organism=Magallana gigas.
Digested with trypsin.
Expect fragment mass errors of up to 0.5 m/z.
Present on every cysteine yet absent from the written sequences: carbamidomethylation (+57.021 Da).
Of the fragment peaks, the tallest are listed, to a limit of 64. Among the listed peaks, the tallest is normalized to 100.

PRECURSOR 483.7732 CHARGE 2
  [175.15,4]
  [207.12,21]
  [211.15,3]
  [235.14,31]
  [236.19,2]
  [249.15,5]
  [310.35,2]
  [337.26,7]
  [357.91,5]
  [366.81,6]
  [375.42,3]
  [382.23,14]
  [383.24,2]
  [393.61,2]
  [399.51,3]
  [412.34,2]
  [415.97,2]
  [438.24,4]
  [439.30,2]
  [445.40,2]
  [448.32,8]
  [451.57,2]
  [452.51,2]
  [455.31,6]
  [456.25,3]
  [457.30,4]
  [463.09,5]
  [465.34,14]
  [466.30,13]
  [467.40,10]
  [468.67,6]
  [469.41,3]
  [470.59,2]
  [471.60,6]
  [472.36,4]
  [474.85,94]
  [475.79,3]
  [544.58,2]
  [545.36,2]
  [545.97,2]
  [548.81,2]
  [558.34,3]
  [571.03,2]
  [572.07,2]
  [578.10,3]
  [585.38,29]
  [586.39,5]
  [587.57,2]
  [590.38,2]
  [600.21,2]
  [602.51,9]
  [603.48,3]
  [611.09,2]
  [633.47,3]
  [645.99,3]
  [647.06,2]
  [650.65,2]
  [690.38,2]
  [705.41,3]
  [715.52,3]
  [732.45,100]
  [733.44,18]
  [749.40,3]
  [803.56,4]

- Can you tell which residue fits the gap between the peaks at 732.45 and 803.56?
  The match is alanine (A): gap 71.11, residue mass 71.04.

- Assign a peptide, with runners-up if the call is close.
  - YAFTPLVR: fairly high, 90%

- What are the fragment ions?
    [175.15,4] [y1+]
  [207.12,21] [a2+]
  [211.15,3] [?]
  [235.14,31] [b2+]
  [236.19,2] [?]
  [249.15,5] [?]
  [310.35,2] [?]
  [337.26,7] [?]
  [357.91,5] [?]
  [366.81,6] [?]
  [375.42,3] [?]
  [382.23,14] [b3+]
  [383.24,2] [b3+ isotope]
  [393.61,2] [?]
  [399.51,3] [?]
  [412.34,2] [?]
  [415.97,2] [?]
  [438.24,4] [?]
  [439.30,2] [?]
  [445.40,2] [?]
  [448.32,8] [?]
  [451.57,2] [?]
  [452.51,2] [?]
  [455.31,6] [?]
  [456.25,3] [?]
  [457.30,4] [?]
  [463.09,5] [?]
  [465.34,14] [b4-H2O+]
  [466.30,13] [?]
  [467.40,10] [?]
  [468.67,6] [?]
  [469.41,3] [?]
  [470.59,2] [?]
  [471.60,6] [?]
  [472.36,4] [?]
  [474.85,94] [prec-H2O++]
  [475.79,3] [?]
  [544.58,2] [?]
  [545.36,2] [?]
  [545.97,2] [?]
  [548.81,2] [?]
  [558.34,3] [?]
  [571.03,2] [?]
  [572.07,2] [?]
  [578.10,3] [?]
  [585.38,29] [y5+]
  [586.39,5] [y5+ isotope]
  [587.57,2] [?]
  [590.38,2] [?]
  [600.21,2] [?]
  [602.51,9] [?]
  [603.48,3] [?]
  [611.09,2] [?]
  [633.47,3] [?]
  [645.99,3] [?]
  [647.06,2] [?]
  [650.65,2] [?]
  [690.38,2] [?]
  [705.41,3] [?]
  [715.52,3] [?]
  [732.45,100] [y6+]
  [733.44,18] [y6+ isotope]
  [749.40,3] [?]
  [803.56,4] [y7+]

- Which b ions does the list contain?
  b2 and b3.

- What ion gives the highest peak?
  The signal at m/z 732.45 corresponds to y6+, namely the last 6 residues (FTPLVR), charge 1+.

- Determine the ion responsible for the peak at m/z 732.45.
  m/z 732.45: y6+, the last 6 residues (FTPLVR), charge 1+.

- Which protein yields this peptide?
  Coiled-coil domain-containing protein 189 (A0A8W8KGV9), residues 165 to 172 (other genes whose proteins hold it: 1).